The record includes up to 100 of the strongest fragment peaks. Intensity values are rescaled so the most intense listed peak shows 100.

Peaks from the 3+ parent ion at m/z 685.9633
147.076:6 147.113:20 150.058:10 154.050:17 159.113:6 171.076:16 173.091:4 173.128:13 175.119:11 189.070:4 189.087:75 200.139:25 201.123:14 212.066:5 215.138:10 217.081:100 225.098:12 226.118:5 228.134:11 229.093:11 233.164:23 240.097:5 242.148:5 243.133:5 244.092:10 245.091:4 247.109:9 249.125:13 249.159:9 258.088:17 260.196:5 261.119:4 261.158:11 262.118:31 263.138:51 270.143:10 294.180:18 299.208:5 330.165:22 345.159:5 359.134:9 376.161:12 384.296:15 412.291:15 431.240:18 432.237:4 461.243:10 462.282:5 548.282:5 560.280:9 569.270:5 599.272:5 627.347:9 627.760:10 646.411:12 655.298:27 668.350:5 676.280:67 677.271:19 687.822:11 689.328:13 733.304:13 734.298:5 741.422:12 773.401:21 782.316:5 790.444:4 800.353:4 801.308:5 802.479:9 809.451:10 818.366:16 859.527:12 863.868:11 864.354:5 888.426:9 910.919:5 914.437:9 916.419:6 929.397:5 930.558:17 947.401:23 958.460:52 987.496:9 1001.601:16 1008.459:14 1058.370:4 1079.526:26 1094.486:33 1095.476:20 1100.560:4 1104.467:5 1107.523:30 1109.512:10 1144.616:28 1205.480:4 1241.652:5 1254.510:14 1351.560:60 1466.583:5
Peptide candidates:
1) SEIFNNPC(+57.02)FEEEEHFK (confidence 99%)
Theoretical neutral mass: 2054.8680 Da; Precursor error: +0.0 ppm; Explained intensity: 37%; Cleavages seen: 13 of 15; Order not shown by the fragments: S1-E2, F4-N5
Peak identities: y1 147.11, y2 294.18, y3 431.24, y4 560.28, y5 689.33, y6 818.37, y7 947.40, y8 1094.49, y9 1254.51, y9(2+) 627.76, y10 1351.56, y10(2+) 676.28, y11(2+) 733.30, y13(2+) 863.87, b2 217.08, b3 330.17, y6-H2O 800.35, y7-H2O 929.40, a2 189.09, int(FNN) 376.16

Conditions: Material from Homo sapiens was analysed. Sample conditions: strain: K562; treatment: none (nuclear proteome); extract: nuclear extract, FASP digest; method: label-free, UPS2 spike-in. Fragmentation by HCD.